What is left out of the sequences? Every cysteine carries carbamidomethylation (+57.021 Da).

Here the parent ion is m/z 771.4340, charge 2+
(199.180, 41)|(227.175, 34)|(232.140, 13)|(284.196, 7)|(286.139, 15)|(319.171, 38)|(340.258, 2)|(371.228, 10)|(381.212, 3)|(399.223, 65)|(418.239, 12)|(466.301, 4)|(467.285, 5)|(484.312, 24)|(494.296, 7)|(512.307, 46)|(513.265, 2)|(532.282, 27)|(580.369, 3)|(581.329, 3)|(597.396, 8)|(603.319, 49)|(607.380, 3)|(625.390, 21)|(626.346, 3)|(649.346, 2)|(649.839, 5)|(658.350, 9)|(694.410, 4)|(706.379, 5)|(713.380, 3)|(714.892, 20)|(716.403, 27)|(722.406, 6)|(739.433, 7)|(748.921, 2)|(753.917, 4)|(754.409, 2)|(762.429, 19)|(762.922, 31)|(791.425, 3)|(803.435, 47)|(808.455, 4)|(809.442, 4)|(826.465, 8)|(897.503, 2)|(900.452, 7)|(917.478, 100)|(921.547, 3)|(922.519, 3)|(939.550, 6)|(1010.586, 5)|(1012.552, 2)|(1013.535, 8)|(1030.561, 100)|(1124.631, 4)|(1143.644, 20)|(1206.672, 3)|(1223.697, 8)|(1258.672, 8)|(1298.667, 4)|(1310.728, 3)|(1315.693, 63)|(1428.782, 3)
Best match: ILGDILNSLANVSGR (prob. 99%)
Elemental formula: C66H116N20O22
Precursor error: -2.5 ppm
Backbone bonds with an ion: 13 of 14
Observed mass: 1540.853 Da
Peak annotations:
ion	m/z
a2	199.180
b2	227.175
y2	232.140
b3	284.196
LGD internal	286.139
y3	319.171
a4	371.228
b4-H2O	381.212
b4	399.223
y4	418.239
a5	484.312
b5-H2O	494.296
b5	512.307
y5	532.282
a6	597.396
y6	603.319
b6-H2O	607.380
b6	625.390
y13-H2O^2+	649.346
y13-NH3^2+	649.839
y13^2+	658.350
y14-NH3^2+	706.379
y14^2+	714.892
y7	716.403
b7-NH3	722.406
b7	739.433
prec-H2O^2+	762.429
prec-NH3^2+	762.922
y8	803.435
b8-H2O	808.455
b8-NH3	809.442
b8	826.465
y9-NH3	900.452
y9	917.478
b9-H2O	921.547
b9-NH3	922.519
b9	939.550
b10	1010.586
y10-H2O	1012.552
y10-NH3	1013.535
y10	1030.561
b11	1124.631
y11	1143.644
b12-NH3	1206.672
b12	1223.697
y12	1258.672
y13-NH3	1298.667
b13	1310.728
y13	1315.693
y14	1428.782

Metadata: Precursors were fragmented using HCD. Source: synthetic peptides.